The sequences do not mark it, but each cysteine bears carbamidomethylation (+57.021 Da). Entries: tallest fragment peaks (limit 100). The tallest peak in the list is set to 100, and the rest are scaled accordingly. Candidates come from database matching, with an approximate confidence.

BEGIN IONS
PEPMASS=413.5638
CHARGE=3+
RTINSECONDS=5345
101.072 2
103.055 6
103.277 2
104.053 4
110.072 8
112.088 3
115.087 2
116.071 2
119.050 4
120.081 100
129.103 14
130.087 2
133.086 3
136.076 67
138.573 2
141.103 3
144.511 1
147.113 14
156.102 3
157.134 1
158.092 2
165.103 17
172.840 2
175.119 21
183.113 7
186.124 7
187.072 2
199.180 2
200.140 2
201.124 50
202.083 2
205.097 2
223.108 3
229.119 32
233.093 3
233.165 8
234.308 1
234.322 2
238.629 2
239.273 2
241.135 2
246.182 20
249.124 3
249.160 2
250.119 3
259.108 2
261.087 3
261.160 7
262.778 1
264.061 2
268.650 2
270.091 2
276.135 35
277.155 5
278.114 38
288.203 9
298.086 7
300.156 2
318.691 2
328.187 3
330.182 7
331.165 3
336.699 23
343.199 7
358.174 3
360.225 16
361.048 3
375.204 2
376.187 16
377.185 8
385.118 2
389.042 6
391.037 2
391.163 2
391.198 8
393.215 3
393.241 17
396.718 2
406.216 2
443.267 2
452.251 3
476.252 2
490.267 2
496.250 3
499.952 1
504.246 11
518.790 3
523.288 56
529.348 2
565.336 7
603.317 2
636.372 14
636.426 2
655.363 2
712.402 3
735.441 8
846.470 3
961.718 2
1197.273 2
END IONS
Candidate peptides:
1) DLFQVIYNVK | 99%
Chemical formula: C59H91N13O16
Calculated mass: 1237.6707 Da
Error: -0.9 ppm
Backbone bonds with an ion: 8 of 9
Source protein: Disabled homolog 2 (DAB2, P98082)
Species: Homo sapiens
Order not shown by the fragments: D1-L2
Fragment annotation: 101.072 (immonium Q) | 120.081 (immonium F) | 129.103 (y1-H2O) | 130.087 (y1-NH3) | 136.076 (immonium Y) | 147.113 (y1) | 201.124 (a2) | 229.119 (b2) | 233.165 (int LF-CO) | 246.182 (y2) | 249.160 (int IY-CO) | 250.119 (int YN-CO) | 261.160 (int LF) | 276.135 (int FQ) | 277.155 (int IY) | 278.114 (int YN) | 318.691 (y5^2) | 343.199 (y3-NH3) | 358.174 (b3-H2O) | 360.225 (y3) | 375.204 (int FQV) | 376.187 (b3) | 377.185 (int YNV) | 391.198 (int IYN) | 476.252 (a4) | 490.267 (int VIYN) | 504.246 (b4) | 523.288 (y4) | 603.317 (b5) | 636.372 (y5) | 735.441 (y6) | 846.470 (y7-NH3)

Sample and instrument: Sample: Homo sapiens. Experimental condition: material: kidney tissue; method: LC-MS/MS, Q Exactive HF. Cleavage enzyme: trypsin. Tandem mass spectra were obtained by HCD.